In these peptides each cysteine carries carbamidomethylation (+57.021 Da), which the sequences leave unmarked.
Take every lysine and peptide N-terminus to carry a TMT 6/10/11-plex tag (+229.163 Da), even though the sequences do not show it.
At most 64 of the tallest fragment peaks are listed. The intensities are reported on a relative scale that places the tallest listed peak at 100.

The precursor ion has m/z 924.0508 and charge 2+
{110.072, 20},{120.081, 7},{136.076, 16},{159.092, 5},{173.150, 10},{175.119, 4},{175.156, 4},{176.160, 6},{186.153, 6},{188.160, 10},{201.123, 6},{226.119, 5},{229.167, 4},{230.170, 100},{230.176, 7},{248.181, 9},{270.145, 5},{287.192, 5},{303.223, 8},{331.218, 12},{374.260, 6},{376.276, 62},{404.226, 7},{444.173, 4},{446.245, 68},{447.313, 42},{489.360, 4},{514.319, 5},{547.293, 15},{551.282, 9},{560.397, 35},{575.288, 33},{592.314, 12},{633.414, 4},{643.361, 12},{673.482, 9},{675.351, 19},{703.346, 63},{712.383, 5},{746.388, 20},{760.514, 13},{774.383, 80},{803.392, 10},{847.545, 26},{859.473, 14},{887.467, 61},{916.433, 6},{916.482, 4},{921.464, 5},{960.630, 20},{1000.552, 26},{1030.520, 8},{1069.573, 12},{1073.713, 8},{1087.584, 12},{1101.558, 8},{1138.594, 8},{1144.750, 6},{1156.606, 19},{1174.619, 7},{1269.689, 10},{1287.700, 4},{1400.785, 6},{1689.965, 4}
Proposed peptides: {"TDEQALLSSILAK": "99%"}
Theoretical neutral mass: 1846.0817 Da; Matched intensity: 77%; Bonds covered: 12 of 12; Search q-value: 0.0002; Protein's organism: Homo sapiens; Order not fixed by the main ion series: none
Identified fragments:
376.276  y1
447.313  y2
560.397  y3
673.482  y4
760.514  y5
847.545  y6
960.630  y7
1073.713  y8
1144.750  y9
331.218  b1
446.245  b2
575.288  b3
703.346  b4
774.383  b5
887.467  b6
1000.552  b7
1087.584  b8
1174.619  b9
1287.700  b10
1400.785  b11
1069.573  b8-H2O
1156.606  b9-H2O
1269.689  b10-H2O
303.223  a1
547.293  a3
675.351  a4
746.388  a5
859.473  a6
201.123  internal LS
444.173  internal DEQA
230.170  intact tag

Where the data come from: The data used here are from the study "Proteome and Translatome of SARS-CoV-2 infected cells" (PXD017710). The biological material was derived from Homo sapiens. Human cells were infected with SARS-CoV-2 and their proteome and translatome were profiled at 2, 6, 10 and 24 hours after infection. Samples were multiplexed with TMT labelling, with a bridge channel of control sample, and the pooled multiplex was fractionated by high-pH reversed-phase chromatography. Conditions of this sample: run type: fraction series; material: cells; fraction: 5. Proteolysis: trypsin. How were the spectra acquired? On Q Exactive HF, using HCD.